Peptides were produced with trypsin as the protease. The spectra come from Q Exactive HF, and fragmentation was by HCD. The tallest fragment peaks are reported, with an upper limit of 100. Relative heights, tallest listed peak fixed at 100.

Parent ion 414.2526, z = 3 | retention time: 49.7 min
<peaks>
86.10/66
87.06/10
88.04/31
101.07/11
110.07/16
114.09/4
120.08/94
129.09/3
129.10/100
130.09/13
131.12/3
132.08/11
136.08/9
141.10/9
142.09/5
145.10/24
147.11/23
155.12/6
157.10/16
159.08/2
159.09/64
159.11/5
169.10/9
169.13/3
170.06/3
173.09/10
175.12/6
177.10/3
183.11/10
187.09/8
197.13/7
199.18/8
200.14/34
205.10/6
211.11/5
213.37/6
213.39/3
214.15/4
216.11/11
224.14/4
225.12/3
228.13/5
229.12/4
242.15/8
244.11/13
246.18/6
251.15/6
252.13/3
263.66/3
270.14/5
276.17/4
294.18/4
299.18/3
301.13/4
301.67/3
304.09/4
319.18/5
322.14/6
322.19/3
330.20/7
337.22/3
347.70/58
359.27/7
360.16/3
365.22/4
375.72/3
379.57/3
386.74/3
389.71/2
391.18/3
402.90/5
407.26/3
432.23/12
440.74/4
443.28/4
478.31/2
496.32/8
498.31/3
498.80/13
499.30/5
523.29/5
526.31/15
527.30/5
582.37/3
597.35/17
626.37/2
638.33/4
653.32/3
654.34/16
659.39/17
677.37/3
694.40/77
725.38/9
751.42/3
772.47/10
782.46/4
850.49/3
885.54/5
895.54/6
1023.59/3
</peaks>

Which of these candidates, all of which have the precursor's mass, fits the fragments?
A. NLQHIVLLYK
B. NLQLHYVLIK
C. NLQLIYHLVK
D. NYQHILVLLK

Option C. b and y ion matches: 4 for A, 6 for B, 10 for C and 1 for D.

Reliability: very strong, 99%
Assigned peaks: 86.10 [Imm-L/I]; 87.06 [a(1)]; 101.07 [Imm-Q]; 110.07 [Imm-H]; 129.10 [y(1)-H2O]; 130.09 [y(1)-NH3]; 136.08 [Imm-Y]; 147.11 [y(1)]; 200.14 [a(2)]; 211.11 [b(2)-NH3]; 228.13 [b(2)]; 246.18 [y(2)]; 330.20 [y(5)^2+]; 359.27 [y(3)]; 386.74 [y(6)^2+]; 443.28 [y(7)^2+]; 478.31 [y(4)-H2O]; 496.32 [y(4)]; 498.80 [y(8)-NH3^2+]; 659.39 [y(5)]; 772.47 [y(6)]